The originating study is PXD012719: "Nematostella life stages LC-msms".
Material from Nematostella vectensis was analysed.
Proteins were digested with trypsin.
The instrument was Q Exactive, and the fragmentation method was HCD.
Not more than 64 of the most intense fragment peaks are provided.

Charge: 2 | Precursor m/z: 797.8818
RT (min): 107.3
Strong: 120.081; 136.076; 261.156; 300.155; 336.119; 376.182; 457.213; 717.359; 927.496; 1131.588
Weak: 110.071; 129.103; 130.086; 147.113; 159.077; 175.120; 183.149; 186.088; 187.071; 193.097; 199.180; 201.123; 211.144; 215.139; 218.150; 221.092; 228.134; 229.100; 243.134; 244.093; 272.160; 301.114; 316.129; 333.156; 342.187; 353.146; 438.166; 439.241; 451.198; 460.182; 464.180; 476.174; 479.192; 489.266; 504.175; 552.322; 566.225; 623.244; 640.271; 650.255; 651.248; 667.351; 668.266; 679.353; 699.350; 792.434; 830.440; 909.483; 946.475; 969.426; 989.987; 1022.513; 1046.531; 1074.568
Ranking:
  YGDQGFPLPMIDGGK, 99%
Calculated monoisotopic mass: 1593.7497 Da
Intensity explained: 73%
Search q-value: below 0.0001
Precursor neutral mass: 1593.749 Da
Residues the ladder does not order: Y1-G2, P9-M10
Fragment assignments:
| m/z | ion |
|---|---|
| 927.496 | y9 |
| 717.359 | y7 |
| 136.076 | immonium Y |
| 336.119 | b3 |
| 120.081 | immonium F |
| 376.182 | y4 |
| 261.156 | y3 |
| 1131.588 | y11 |
| 457.213 | PMID internal |
| 129.103 | y1-18 |
| 489.266 | y5 |
| 301.114 | GDQ internal |
| 221.092 | b2 |
| 147.113 | y1 |
| 244.093 | DQ internal |
| 650.255 | b6-18 |
| 333.156 | QGF internal |
| 1074.568 | y10 |
| 667.351 | PLPMID internal |
| 464.180 | b4 |
| 640.271 | a6 |
| 504.175 | b5-17 |
| 186.088 | QG internal |
| 229.100 | PM internal |
| 699.350 | y7-18 |
| 668.266 | b6 |
| 439.241 | PLPM internal |
| 183.149 | PL-28 internal |
| 130.086 | y1-17 |
| 830.440 | y8 |
| 193.097 | a2 |
| 342.187 | LPM internal |
| 909.483 | y9-18 |
| 211.144 | PL internal |
| 552.322 | PLPMI internal |